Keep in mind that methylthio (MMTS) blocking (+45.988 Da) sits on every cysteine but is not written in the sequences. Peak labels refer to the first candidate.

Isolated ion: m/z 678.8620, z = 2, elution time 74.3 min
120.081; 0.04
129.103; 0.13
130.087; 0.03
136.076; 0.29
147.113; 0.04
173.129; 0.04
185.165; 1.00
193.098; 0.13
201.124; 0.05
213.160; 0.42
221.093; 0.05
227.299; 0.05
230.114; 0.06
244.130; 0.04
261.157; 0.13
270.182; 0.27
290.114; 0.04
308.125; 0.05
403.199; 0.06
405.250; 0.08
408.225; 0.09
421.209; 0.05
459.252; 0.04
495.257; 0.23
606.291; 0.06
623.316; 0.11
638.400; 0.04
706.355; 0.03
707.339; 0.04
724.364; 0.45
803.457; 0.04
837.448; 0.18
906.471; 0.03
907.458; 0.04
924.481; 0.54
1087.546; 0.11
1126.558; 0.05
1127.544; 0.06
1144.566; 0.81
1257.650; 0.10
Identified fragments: y1 = 147.113 | y2 = 261.157 | y3 = 408.225 | y4 = 495.257 | y5 = 623.316 | y6 = 724.364 | y7 = 837.448 | y8 = 924.481 | y9 = 1087.546 | y10 = 1144.566 | y11 = 1257.650 | b2 = 213.160 | b3 = 270.182 | y1-H2O = 129.103 | y1-NH3 = 130.087 | y2-NH3 = 244.130 | y5-NH3 = 606.291 | y6-H2O = 706.355 | y6-NH3 = 707.339 | y8-H2O = 906.471 | y8-NH3 = 907.458 | y10-H2O = 1126.558 | y10-NH3 = 1127.544 | a2 = 185.165 | int(SI-CO) = 173.129 | int(GY-CO) = 193.098 | int(SI) = 201.124 | int(GY) = 221.093 | int(TQ) = 230.114 | int(GYS-H2O) = 290.114 | int(GYS) = 308.125 | int(LGYS) = 421.209 | immonium F = 120.081 | immonium Y = 136.076
Likeliest peptide: VLGYSITQSFNK [almost certain]
Mods: none
Monoisotopic mass: 1355.7085 Da
Explained intensity: 95%
Cleavages seen: 11 of 11
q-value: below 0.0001
From protein: Beclin-1-like protein (ATG6, Q9M367)
Taxon: Arabidopsis thaliana
Measured neutral mass: 1355.709 Da
Stretches of unproven order: none

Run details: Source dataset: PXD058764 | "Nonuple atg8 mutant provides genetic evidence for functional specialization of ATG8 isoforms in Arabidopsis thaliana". The sample was prepared from Arabidopsis thaliana. Recorded for this sample: strain: Col-0; material: seedlings, 7-day-old; extract: streptavidin pull-down of biotinylated proteins, on-bead trypsin digest. Peptides were generated by digestion with trypsin. MS/MS on Orbitrap Exploris 480, fragmentation by HCD.